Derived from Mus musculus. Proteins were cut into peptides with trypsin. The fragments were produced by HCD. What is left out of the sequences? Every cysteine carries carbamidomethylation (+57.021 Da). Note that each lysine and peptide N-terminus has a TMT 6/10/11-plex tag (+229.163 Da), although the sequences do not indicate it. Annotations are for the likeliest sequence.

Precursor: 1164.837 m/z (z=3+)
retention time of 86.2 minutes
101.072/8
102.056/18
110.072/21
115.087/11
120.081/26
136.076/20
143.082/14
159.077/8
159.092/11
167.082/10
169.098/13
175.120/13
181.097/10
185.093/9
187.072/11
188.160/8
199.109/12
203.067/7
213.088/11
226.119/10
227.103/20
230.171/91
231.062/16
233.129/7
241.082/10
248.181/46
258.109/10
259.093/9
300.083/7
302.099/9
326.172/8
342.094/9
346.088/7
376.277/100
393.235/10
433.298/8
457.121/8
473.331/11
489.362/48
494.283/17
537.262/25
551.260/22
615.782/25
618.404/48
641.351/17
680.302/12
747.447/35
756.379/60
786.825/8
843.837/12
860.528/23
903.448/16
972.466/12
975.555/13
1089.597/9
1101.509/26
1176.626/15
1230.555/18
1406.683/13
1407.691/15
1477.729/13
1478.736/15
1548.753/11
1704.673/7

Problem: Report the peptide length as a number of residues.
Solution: The peptide is 26 residues long.

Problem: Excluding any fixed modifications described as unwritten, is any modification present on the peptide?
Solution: Yes, list phosphorylation on S6.

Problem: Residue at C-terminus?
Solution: Lysine, written K.

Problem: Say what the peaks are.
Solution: 102.056 [immonium E], 115.087 [internal AA-CO], 120.081 [immonium F], 136.076 [immonium Y], 143.082 [internal AA], 159.077 [internal DA-CO], 187.072 [internal DA], 203.067 [internal DS], 230.171 [cleaved tag], 231.062 [internal DD], 241.082 [internal EE-H2O], 258.109 [internal DAA], 259.093 [internal EE], 302.099 [internal DDA], 346.088 [internal DDD], 376.277 [y1], 393.235 [b1], 489.362 [y2], 494.283 [b2], 618.404 [y3], 641.351 [b3], 747.447 [y4], 756.379 [b4], 860.528 [y5], 903.448 [b5], 972.466 [b6-H3PO4], 975.555 [y6], 1089.597 [y7], 1101.509 [b7-H3PO4], 1176.626 [y8], 1230.555 [b8-H3PO4], 1406.683 [y10], 1407.691 [y10 M+1], 1477.729 [y11], 1478.736 [y11 M+1], 1548.753 [y12], 1704.673 [b12-H3PO4]

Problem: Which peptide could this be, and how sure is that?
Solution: YTFDFS[Phospho]EEEDDDAAAADDSNDLEELK
Assignment confidence: 99%

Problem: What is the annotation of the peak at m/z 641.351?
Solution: It is b3 at m/z 641.351: the first 3 residues (YTF), charge 1+.

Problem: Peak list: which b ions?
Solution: b1, b2, b3, b4 and b5.

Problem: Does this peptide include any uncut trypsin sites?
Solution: Count: 0.